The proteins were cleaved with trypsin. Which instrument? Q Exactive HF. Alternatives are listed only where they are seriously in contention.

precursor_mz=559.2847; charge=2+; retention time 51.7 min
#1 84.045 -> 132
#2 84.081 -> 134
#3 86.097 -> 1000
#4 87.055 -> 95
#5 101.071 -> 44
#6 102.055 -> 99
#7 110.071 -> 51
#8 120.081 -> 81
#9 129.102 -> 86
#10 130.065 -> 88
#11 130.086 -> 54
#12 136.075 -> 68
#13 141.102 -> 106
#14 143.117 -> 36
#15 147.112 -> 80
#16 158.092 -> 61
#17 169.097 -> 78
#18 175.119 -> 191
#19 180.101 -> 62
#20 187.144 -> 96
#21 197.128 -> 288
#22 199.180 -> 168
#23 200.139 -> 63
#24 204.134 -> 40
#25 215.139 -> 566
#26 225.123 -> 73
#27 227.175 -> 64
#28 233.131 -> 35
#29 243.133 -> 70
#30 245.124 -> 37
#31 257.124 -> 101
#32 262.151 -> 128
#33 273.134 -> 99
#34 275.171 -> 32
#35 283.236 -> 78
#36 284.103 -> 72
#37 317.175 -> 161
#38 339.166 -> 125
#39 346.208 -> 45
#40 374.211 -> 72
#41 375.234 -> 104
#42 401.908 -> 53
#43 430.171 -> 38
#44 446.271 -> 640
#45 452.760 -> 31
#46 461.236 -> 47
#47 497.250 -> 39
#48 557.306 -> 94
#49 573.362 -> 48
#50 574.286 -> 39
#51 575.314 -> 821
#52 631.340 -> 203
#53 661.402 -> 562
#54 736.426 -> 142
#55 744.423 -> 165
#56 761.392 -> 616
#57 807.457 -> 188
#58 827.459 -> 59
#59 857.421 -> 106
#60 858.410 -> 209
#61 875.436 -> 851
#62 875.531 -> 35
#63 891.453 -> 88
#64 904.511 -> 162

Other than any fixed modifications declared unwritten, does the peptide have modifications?
The answer is no.

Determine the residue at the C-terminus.
The residue is arginine (R).

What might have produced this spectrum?
  EINWEAISR [confident]

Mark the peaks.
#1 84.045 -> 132 imm(E-H2O)
#2 84.081 -> 134 none
#3 86.097 -> 1000 imm(L/I)
#4 87.055 -> 95 imm(N)
#5 101.071 -> 44 none
#6 102.055 -> 99 a1
#7 110.071 -> 51 none
#8 120.081 -> 81 none
#9 129.102 -> 86 none
#10 130.065 -> 88 none
#11 130.086 -> 54 none
#12 136.075 -> 68 none
#13 141.102 -> 106 none
#14 143.117 -> 36 none
#15 147.112 -> 80 none
#16 158.092 -> 61 y1-NH3
#17 169.097 -> 78 none
#18 175.119 -> 191 y1
#19 180.101 -> 62 none
#20 187.144 -> 96 none
#21 197.128 -> 288 none
#22 199.180 -> 168 none
#23 200.139 -> 63 none
#24 204.134 -> 40 none
#25 215.139 -> 566 a2
#26 225.123 -> 73 b2-H2O
#27 227.175 -> 64 none
#28 233.131 -> 35 none
#29 243.133 -> 70 b2
#30 245.124 -> 37 y2-NH3
#31 257.124 -> 101 none
#32 262.151 -> 128 y2
#33 273.134 -> 99 none
#34 275.171 -> 32 none
#35 283.236 -> 78 none
#36 284.103 -> 72 none
#37 317.175 -> 161 none
#38 339.166 -> 125 b3-H2O
#39 346.208 -> 45 none
#40 374.211 -> 72 none
#41 375.234 -> 104 y3
#42 401.908 -> 53 none
#43 430.171 -> 38 internal NWE
#44 446.271 -> 640 y4
#45 452.760 -> 31 none
#46 461.236 -> 47 none
#47 497.250 -> 39 none
#48 557.306 -> 94 y5-H2O
#49 573.362 -> 48 none
#50 574.286 -> 39 none
#51 575.314 -> 821 y5
#52 631.340 -> 203 none
#53 661.402 -> 562 none
#54 736.426 -> 142 none
#55 744.423 -> 165 none
#56 761.392 -> 616 y6
#57 807.457 -> 188 none
#58 827.459 -> 59 none
#59 857.421 -> 106 y7-H2O
#60 858.410 -> 209 y7-NH3
#61 875.436 -> 851 y7
#62 875.531 -> 35 none
#63 891.453 -> 88 none
#64 904.511 -> 162 none
Further peaks fit a co-eluting peptide: ILM[+15.9949]IGLDAAGK, 2+, precursor 559.32. Ions: 147.112 (y1); 204.134 (y2); 227.175 (b2); 275.171 (y3); 346.208 (y4); 374.211 (b3); 461.236 (y5); 631.340 (y7); 744.423 (y8); 891.453 (y9)